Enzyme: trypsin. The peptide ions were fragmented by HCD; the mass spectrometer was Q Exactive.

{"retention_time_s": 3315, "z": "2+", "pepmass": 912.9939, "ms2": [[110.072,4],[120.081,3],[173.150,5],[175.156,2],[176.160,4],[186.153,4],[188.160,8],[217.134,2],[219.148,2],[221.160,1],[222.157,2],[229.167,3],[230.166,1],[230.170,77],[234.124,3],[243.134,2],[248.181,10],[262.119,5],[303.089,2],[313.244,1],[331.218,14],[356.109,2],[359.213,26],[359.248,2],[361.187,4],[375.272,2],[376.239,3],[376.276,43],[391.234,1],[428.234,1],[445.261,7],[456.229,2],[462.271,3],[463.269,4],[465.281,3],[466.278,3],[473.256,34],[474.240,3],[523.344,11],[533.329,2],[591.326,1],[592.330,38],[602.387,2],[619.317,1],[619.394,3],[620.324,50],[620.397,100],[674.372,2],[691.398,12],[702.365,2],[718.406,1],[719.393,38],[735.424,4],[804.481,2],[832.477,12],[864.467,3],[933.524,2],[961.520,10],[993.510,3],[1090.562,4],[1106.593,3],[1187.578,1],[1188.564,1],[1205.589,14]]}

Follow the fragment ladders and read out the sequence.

The neutral mass of the precursor (m/z 912.9939, 2+) is 1823.973 Da.

y ladder (C-terminus first), start = water + proton (19.018):
y1 376.276: +357.258 = K(+229.16)
y2 523.344: +147.068 = F
y3 620.397: +97.053 = P
y4 735.424: +115.027 = D
y5 864.467: +129.043 = E
y6 993.510: +129.043 = E
y7 1106.593: +113.083 = L/I
Remaining mass between the last y ion and MH+: 718.39 = a gap of unknown composition

b series read N-terminus first; origin at a proton (1.007):
b1 359.213: +358.206 = E with the terminal +229.16
b2 473.256: +114.043 = N
b3 620.324: +147.068 = F
b4 719.393: +99.069 = V
b5 832.477: +113.084 = L/I
b6 961.520: +129.043 = E
b7 1090.562: +129.042 = E
b8 1205.589: +115.027 = D
From the last b ion up to MH+ less water: 601.38 = a gap of unknown composition

The spectrum is assigned to [TMT6plex]-ENFVIEEDPFK[TMT6plex], calculated mass 1823.971 Da. Caveat: nothing in these steps tells L from I.

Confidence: confident
Fragment ions: imm. F at 120.081; tag ion at 230.170; int NF-CO at 234.124; int IE at 243.134; int NF at 262.119; a1 at 331.218; b1 at 359.213; y1-NH3 at 359.248; int NFV at 361.187; y1 at 376.276; a2 at 445.261; b2-NH3 at 456.229; b2 at 473.256; y2 at 523.344; a3 at 592.330; y3-H2O at 602.387; b3 at 620.324; y3 at 620.397; a4 at 691.398; b4-NH3 at 702.365; b4 at 719.393; y4 at 735.424; a5 at 804.481; b5 at 832.477; y5 at 864.467; a6 at 933.524; b6 at 961.520; y6 at 993.510; b7 at 1090.562; y7 at 1106.593; b8-H2O at 1187.578; b8-NH3 at 1188.564; b8 at 1205.589